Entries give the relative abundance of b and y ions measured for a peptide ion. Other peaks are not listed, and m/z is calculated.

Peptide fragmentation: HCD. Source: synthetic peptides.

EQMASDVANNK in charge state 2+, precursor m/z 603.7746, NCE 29
(147.113 323) [y1];(258.108 387) [b2];
(261.156 146) [y2];(375.199 265) [y3];
(389.149 63) [b3];(446.236 351) [y4];
(545.304 229) [y5];(660.331 358) [y6];
(747.363 999) [y7];(818.400 805) [y8];
(949.441 849) [y9]

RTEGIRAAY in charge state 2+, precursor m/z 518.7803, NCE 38
(182.081 999) [y1];(253.118 234) [y2];
(258.156 40) [b2];(357.206 315) [b6++];
(387.199 150) [b3];(392.725 87) [b7++];
(428.243 166) [b8++];(444.220 175) [b4];
(480.257 52) [y4];(557.304 212) [b5];
(650.362 275) [y6];(779.405 230) [y7];
(880.452 291) [y8]

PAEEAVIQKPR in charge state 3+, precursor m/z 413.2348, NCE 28
(169.097 363) [b2];(175.119 440) [y1];
(272.172 571) [y2];(298.140 174) [b3];
(321.208 280) [y5++];(400.267 379) [y3];
(406.261 146) [y7++];(427.182 179) [b4];
(470.782 135) [y8++];(498.219 696) [b5];
(528.325 999) [y4];(535.304 579) [y9++];
(570.822 828) [y10++];(597.288 569) [b6];
(641.409 742) [y5];(740.478 200) [y6];
(811.515 167) [y7]

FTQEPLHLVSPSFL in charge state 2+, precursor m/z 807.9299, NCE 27
(132.102 52) [y1];(249.123 114) [b2];
(279.170 599) [y2];(366.202 59) [y3];
(377.182 105) [b3];(427.214 12) [b7++];
(463.255 999) [y4];(483.756 25) [b8++];
(506.225 200) [b4];(533.290 28) [b9++];
(550.287 571) [y5];(576.806 63) [b10++];
(625.332 71) [b11++];(649.356 31) [y6];
(668.848 184) [b12++];(683.872 66) [y12++];
(716.361 42) [b6];(734.396 23) [y13++];
(742.383 127) [b13++];(762.440 27) [y7];
(853.420 105) [b7];(899.499 55) [y8];
(966.504 220) [b8];(1012.583 16) [y9];
(1065.573 843) [b9];(1109.635 374) [y10];
(1152.605 867) [b10];(1238.678 118) [y11];
(1336.690 349) [b12];(1366.737 60) [y12];
(1483.758 64) [b13]

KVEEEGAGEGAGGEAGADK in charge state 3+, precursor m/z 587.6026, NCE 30
(147.113 115) [y1];(262.140 81) [y2];
(324.153 35) [y7++];(352.664 43) [y8++];
(390.198 144) [y4];(461.235 247) [y5];
(465.214 69) [b9++];(493.725 147) [b10++];
(590.278 43) [y6];(647.299 262) [y7];
(672.320 39) [b6];(704.321 999) [y8];
(743.357 46) [b7];(775.358 147) [y9];
(800.378 108) [b8];(832.380 291) [y10];
(929.421 62) [b9];(986.443 128) [b10]

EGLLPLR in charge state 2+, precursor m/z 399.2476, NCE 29
(175.119 140) [y1];(187.071 65) [b2];
(249.674 14) [y4++];(288.203 40) [y2];
(300.155 38) [b3];(385.256 999) [y3];
(498.340 184) [y4];(611.424 48) [y5];
(668.445 46) [y6]

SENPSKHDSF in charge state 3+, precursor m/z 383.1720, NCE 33
(166.086 999) [y1];(217.082 502) [b2];
(253.118 250) [y2];(409.196 835) [y7++];
(505.204 511) [y4];(633.299 192) [y5];
(720.331 517) [y6];(817.384 428) [y7]

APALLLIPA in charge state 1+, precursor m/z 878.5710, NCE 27
(169.097 18) [b2];(187.108 27) [y2];
(240.134 19) [b3];(300.192 10) [y3];
(353.218 89) [b4];(466.302 251) [b5];
(579.386 999) [b6];(692.471 520) [b7];
(789.523 8) [b8]

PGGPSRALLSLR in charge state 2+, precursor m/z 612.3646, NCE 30
(155.081 129) [b2];(175.119 999) [y1];
(212.103 52) [b3];(288.203 38) [y2];
(375.235 49) [y3];(425.251 48) [b9++];
(468.767 205) [b10++];(535.327 50) [y10++];
(552.289 120) [b6];(563.838 64) [y11++];
(672.440 236) [y6];(736.410 63) [b8];
(849.494 275) [b9];(936.526 172) [b10];
(1049.610 614) [b11]

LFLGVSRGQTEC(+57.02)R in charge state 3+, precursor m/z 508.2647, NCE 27
(175.119 11) [y1];(261.160 162) [b2];
(335.150 28) [y2];(374.244 12) [b3];
(431.265 4) [b4];(453.714 4) [y7++];
(497.230 52) [y8++];(530.301 2) [b10++];
(546.764 44) [y9++];(565.240 4) [y4];
(575.275 497) [y10++];(631.817 999) [y11++];
(705.351 180) [y12++];(750.320 6) [y6]

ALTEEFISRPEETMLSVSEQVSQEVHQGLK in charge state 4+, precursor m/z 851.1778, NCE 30
(147.113 273) [y1];(159.113 66) [y3++];
(185.128 795) [b2];(260.197 108) [y2];
(286.176 251) [b3];(317.218 247) [y3];
(415.219 60) [b4];(445.277 336) [y4];
(513.272 216) [y9++];(544.261 100) [b5];
(562.807 112) [y10++];(582.336 469) [y5];
(626.836 96) [y11++];(681.404 308) [y6];
(691.357 160) [y12++];(701.846 98) [b12++];
(734.873 240) [y13++];(784.407 226) [y14++];
(804.414 75) [b7];(810.447 268) [y7];
(817.890 62) [b14++];(827.923 202) [y15++];
(866.766 123) [y23+++];(884.465 135) [y16++];
(891.446 98) [b8];(904.460 220) [y24+++];
(938.505 171) [y8];(949.986 68) [y17++];
(953.483 243) [y25+++];(996.497 194) [y26+++];
(1025.537 999) [y9];(1047.547 214) [b9];
(1073.194 65) [y28+++];(1124.606 394) [y10];
(1178.078 57) [y21++];(1252.664 191) [y11];
(1381.707 160) [y12];(1402.685 55) [b12];
(1468.739 258) [y13];(1654.839 69) [y15]

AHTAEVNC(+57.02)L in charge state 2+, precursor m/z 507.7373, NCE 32
(132.102 232) [y1];(209.103 569) [b2];
(255.619 22) [b5++];(292.133 637) [y2];
(305.153 50) [b6++];(310.151 310) [b3];
(362.175 79) [b7++];(381.188 197) [b4];
(406.175 61) [y3];(442.190 60) [b8++];
(505.244 9) [y4];(510.231 999) [b5];
(609.299 699) [b6];(705.324 136) [y6];
(723.342 432) [b7];(883.373 83) [b8]

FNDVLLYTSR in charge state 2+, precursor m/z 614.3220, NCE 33
(175.119 250) [y1];(262.119 319) [b2];
(262.151 128) [y2];(363.199 129) [y3];
(377.146 635) [b3];(476.214 66) [b4];
(526.262 458) [y4];(639.346 635) [y5];
(702.382 30) [b6];(752.430 999) [y6];
(851.499 260) [y7];(966.525 488) [y8];
(1080.568 125) [y9]

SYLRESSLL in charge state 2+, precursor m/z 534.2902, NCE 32
(132.102 464) [y1];(245.186 123) [y2];
(251.103 100) [b2];(520.288 50) [b4];
(649.330 43) [b5];(704.394 115) [y6];
(736.362 94) [b6];(817.478 360) [y7];
(823.394 999) [b7];(936.479 575) [b8]